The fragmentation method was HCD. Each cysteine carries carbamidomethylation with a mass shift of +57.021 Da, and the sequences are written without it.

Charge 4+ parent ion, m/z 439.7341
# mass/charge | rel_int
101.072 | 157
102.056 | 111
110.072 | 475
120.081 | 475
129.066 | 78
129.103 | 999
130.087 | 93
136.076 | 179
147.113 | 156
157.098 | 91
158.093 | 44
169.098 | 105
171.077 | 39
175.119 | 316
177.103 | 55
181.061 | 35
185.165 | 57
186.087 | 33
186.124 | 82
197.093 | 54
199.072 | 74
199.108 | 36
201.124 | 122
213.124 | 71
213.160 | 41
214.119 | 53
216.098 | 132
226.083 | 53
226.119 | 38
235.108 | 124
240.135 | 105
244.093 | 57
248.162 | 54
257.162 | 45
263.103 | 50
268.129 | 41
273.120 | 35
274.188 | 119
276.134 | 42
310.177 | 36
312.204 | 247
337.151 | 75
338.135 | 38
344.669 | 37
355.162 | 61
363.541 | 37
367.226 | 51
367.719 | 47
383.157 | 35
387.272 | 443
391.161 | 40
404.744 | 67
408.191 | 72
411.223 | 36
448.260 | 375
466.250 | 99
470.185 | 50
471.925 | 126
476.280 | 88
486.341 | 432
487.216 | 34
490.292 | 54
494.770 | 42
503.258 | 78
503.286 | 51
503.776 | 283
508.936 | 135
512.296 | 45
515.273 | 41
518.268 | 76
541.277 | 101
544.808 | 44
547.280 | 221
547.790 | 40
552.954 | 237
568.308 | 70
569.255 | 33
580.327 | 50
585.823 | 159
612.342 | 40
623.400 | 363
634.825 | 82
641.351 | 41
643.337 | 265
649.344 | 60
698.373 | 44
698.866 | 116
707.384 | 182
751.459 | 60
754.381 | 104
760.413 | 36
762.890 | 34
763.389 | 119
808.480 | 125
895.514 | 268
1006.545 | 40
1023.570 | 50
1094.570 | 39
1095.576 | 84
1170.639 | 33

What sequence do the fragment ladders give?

Precursor m/z = 439.7341, charge = 4+, neutral mass = 1754.907 Da.

Start at 19.018 (water plus a proton) and follow the y series from the C-terminus:
y1 175.119: +156.101 = R
y2 274.188: +99.069 = V
y3 387.272: +113.084 = L/I
y4 486.341: +99.069 = V
y5 623.400: +137.059 = H
y6 751.459: +128.059 = Q
y7 808.480: +57.021 = G
y8 895.514: +87.034 = S
y9 1023.570: +128.056 = Q
y10 1170.639: +147.069 = F
From: last y ion; to: whole peptide (MH+); difference: 585.28 = an unresolved gap

These singly charged ions give only part of the sequence: [gap 585.28]FQSGQHVLVR. Read L as L or I.

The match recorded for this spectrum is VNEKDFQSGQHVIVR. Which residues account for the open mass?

Gap 585.28 -> VNEKD (585.276)
Peptide mass: 1754.906 Da (calculated).

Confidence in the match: high
What each peak is: 175.119 y(1) +R, 274.188 y(2) +V, 387.272 y(3) +I, 486.341 y(4) +V, 623.400 y(5) +H, 312.204 y(5)^2+, 751.459 y(6) +Q, 808.480 y(7) +G, 404.744 y(7)^2+, 895.514 y(8) +S, 448.260 y(8)^2+, 1023.570 y(9) +Q, 1170.639 y(10) +F, 585.823 y(10)^2+, 643.337 y(11)^2+ +D, 707.384 y(12)^2+ +K, 471.925 y(12)^3+, 552.954 y(14)^3+ +NE, 214.119 b(2) +VN, 158.093 y(1)-NH3, 257.162 y(2)-NH3, 367.719 y(6)-NH3^2+, 1006.545 y(9)-NH3, 503.286 y(9)-H2O^2+, 503.776 y(9)-NH3^2+, 634.825 y(11)-NH3^2+, 698.373 y(12)-H2O^2+, 698.866 y(12)-NH3^2+, 763.389 y(13)-NH3^2+, 197.093 b(2)-NH3, 569.255 b(5)-NH3, 186.124 a(2), 185.165 int VI-CO, 186.087 int GQ, 213.160 int VI, 216.098 int QS, 226.083 int NE-H2O, 235.108 int DF-CO, 244.093 int NE, 263.103 int DF, 273.120 int QSG, 276.134 int FQ, 391.161 int DFQ, 487.216 int NEKD, 101.072 imm(Q), 102.056 imm(E), 110.072 imm(H), 120.081 imm(F)